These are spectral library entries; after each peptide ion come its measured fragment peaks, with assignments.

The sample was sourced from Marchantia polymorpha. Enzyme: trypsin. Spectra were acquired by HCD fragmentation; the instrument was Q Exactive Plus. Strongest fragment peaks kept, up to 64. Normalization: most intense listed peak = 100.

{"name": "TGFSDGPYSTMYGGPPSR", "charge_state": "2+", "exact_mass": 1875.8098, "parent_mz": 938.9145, "x": [116.942,120.081,129.102,136.075,147.112,155.081,159.076,171.075,175.118,201.123,228.134,235.108,261.123,270.110,288.134,292.128,306.144,350.133,359.202,365.182,375.165,387.165,391.196,393.177,456.254,462.194,490.190,508.200,513.278,520.202,547.215,565.224,570.297,657.302,675.807,682.345,685.815,733.360,807.321,808.362,825.336,840.400,846.861,864.404,907.416,912.372,921.407,922.386,929.911,965.450,1016.447,1044.968,1052.480,1066.788,1080.501,1215.541,1299.594,1312.594,1369.615,1371.606,1484.639,1571.673,1572.657,1897.946], "ab": [6,100,16,11,8,7,18,11,18,7,10,12,13,6,8,7,38,7,13,6,12,6,6,9,48,6,17,19,35,8,12,11,74,13,6,7,8,65,8,6,8,6,11,37,7,7,7,6,12,68,8,6,77,6,6,22,6,79,72,11,33,27,15,7], "annotation": ["","F immonium","","Y immonium","","internal GP","b(2)","","y(1)","","","internal FS","internal PY","internal DGP","b(3)-H2O","internal GFS","b(3)","internal FSD","y(3)","a(4)","b(4)-H2O","","","b(4)","y(4)","","b(5)-H2O","b(5)","y(5)","","b(6)-H2O","b(6)","y(6)","","","","","y(7)","b(8)-H2O","","b(8)","","","y(8)","","b(9)","","","precursor-H2O++","y(9)","","","y(10)","","","y(11)","","y(12)","y(13)","","y(14)","y(15)","",""]}
Probability correct: 99%

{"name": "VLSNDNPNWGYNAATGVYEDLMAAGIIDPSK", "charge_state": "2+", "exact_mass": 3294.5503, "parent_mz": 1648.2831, "x": [147.112,212.101,234.143,313.186,331.195,398.179,431.148,446.221,511.248,529.257,544.238,559.306,590.262,598.278,626.271,643.301,672.387,729.409,786.318,800.446,820.334,837.367,854.390,871.481,962.422,995.448,1002.527,1003.511,1013.456,1022.454,1023.453,1024.439,1040.472,1080.452,1097.476,1115.618,1116.590,1226.478,1230.615,1243.530,1260.545,1318.591,1327.123,1328.108,1359.680,1428.588,1445.624,1516.664,1522.732,1534.138,1631.222,1639.751,1678.824,1779.868,1780.826,1832.852,1850.919,1851.866,1896.749,1921.914,2035.987,2036.929,2255.982,2257.017], "ab": [8,7,8,6,100,5,7,41,5,4,5,29,4,4,12,13,5,55,5,40,6,8,10,39,4,5,17,9,5,5,15,5,18,7,7,14,6,5,9,8,9,6,19,9,16,6,6,5,33,4,6,6,20,20,11,5,17,10,5,9,13,7,13,10], "annotation": ["y(1)","internal NP","y(2)","y(3)-H2O","y(3)","internal PNW","internal SNDN","y(4)","b(5)-H2O","b(5)","","y(5)","","","b(6)-NH3","b(6)","y(6)","y(7)","","y(8)","","b(8)-NH3","b(8)","y(9)","","","y(10)","","","b(9)-H2O","b(9)-NH3","","b(9)","","","","","","","b(11)-NH3","b(11)","","y(25)++","","y(13)","","b(13)","b(14)","y(14)","","","precursor-NH3++","y(16)","y(17)","","","y(18)","","","","y(20)","","",""]}
Probability correct: 99%

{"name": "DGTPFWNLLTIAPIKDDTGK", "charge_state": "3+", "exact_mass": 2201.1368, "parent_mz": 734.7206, "x": [120.081,129.103,130.086,136.076,145.061,147.113,159.091,173.055,181.097,197.128,204.134,210.087,215.138,217.133,228.098,228.134,245.128,246.108,256.093,274.103,301.128,305.181,328.165,414.212,420.207,427.730,431.208,436.735,437.237,472.754,484.275,529.297,535.234,545.247,569.295,579.823,630.336,632.649,636.362,643.686,658.333,663.331,671.364,692.900,749.931,750.422,771.414,842.964,854.453,855.452,872.469,873.466,913.419,916.497,944.504,956.515,965.025,967.538,1057.592,1158.635,1256.702,1271.716,1384.773,1498.824], "ab": [9,12,5,7,6,12,15,20,8,6,6,22,6,46,54,6,36,22,9,33,10,23,6,9,10,7,11,7,37,19,7,6,11,15,5,10,9,6,8,54,24,15,14,6,19,8,12,41,18,19,11,100,6,20,57,8,44,9,20,40,6,22,6,5], "annotation": ["F immonium","y(1)-H2O","y(1)-NH3","","a(2)","y(1)","W immonium","b(2)","","internal LT-H2O","y(2)","","internal LT","internal PF-CO","","internal NL","internal PF","a(3)","b(3)-H2O","b(3)","internal WN","y(3)","","internal WNL","y(4)","","internal PFW","","y(8)++","y(9)++","","y(10)++","y(5)","internal PFWN","internal PIKDD","y(11)++","","","y(12)++","y(17)+++","internal PFWNL","y(6)","","y(13)++","y(14)++","","internal PFWNLL","y(15)++","","y(8)-H2O","","y(8)","b(8)-H2O","y(16)++","y(9)","y(17)-NH3++","y(17)++","","y(10)","y(11)","","y(12)","",""]}
Probability correct: 99%

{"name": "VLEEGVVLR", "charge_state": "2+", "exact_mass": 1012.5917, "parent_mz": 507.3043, "x": [101.071,102.055,104.053,120.081,129.066,129.102,130.086,136.075,143.117,147.113,157.133,169.133,171.113,175.119,185.128,185.164,185.181,196.144,197.128,199.180,200.139,213.159,214.154,215.139,224.139,233.094,233.128,242.149,243.133,261.122,288.203,342.202,344.160,362.170,369.174,385.680,386.183,387.272,397.171,420.991,474.262,476.200,486.331,492.559,493.208,494.211,510.239,529.345,543.360,549.250,587.354,600.381,654.397,658.390,672.402,674.302,682.373,701.428,770.353,771.357,783.437,784.429,801.445,914.527], "ab": [4,4,4,9,8,15,6,8,7,10,4,4,6,14,4,80,4,16,16,2,4,39,25,10,4,2,3,7,11,3,6,3,2,5,4,4,10,13,3,3,3,3,3,3,4,4,3,3,34,2,3,3,3,4,40,3,3,4,7,25,12,3,100,19], "annotation": ["","E immonium","","","","","","","","","","","","y(1)","","a(2)","","","","","","b(2)","","internal LE-CO","","","","","internal LE","","y(2)","b(3)","","","","","","y(3)","","","","","","","","","","","y(5)","","","","y(6)-H2O","","y(6)","","","","","","y(7)-H2O","","y(7)","y(8)"]}
Probability correct: 99%